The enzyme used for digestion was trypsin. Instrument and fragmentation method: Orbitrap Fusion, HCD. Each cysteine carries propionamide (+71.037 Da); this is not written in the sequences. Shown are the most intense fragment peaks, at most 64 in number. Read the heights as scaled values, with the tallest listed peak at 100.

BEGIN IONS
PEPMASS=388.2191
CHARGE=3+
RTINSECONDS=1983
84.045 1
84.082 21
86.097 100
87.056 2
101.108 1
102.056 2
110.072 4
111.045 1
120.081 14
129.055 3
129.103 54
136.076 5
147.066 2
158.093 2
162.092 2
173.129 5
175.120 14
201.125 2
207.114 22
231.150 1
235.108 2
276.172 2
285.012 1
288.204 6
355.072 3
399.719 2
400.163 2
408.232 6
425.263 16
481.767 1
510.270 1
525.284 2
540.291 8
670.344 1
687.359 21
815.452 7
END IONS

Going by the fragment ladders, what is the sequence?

A neutral mass of 1161.635 Da follows from the precursor at m/z 388.2191 with charge 3+.

We read the y series from the C-terminus, starting from water plus a proton (19.018):
y1 175.120: +156.102 = R
y2 288.204: +113.084 = L/I
y3 425.263: +137.059 = H
y4 540.291: +115.028 = D
y5 687.359: +147.068 = F
y6 815.452: +128.093 = K
From the last y ion to the intact peptide (MH+): 347.19 = residues not identified by this step

Result: {347.19}KFDHLR, incomplete where a mass is shown. L stands for leucine or isoleucine, which have the same mass.

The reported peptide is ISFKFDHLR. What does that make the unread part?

347.19: ISF, 347.185 by calculation
The whole peptide comes to 1161.629 Da, against 1161.635 measured.

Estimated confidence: 0.99
Ion assignments: [(84.082, "K-NH3 immonium"), (86.097, "L/I immonium"), (101.108, "K immonium"), (110.072, "H immonium"), (120.081, "F immonium"), (158.093, "y1-NH3+"), (173.129, "a2+"), (175.120, "y1+"), (201.125, "b2+"), (207.114, "int. SF-CO"), (235.108, "int. SF"), (276.172, "int. FK"), (288.204, "y2+"), (399.719, "y6-NH3++"), (400.163, "int. FDH"), (408.232, "y6++"), (425.263, "y3+"), (481.767, "y7++"), (510.270, "int. SFKF"), (525.284, "y8++"), (540.291, "y4+"), (687.359, "y5+"), (815.452, "y6+")]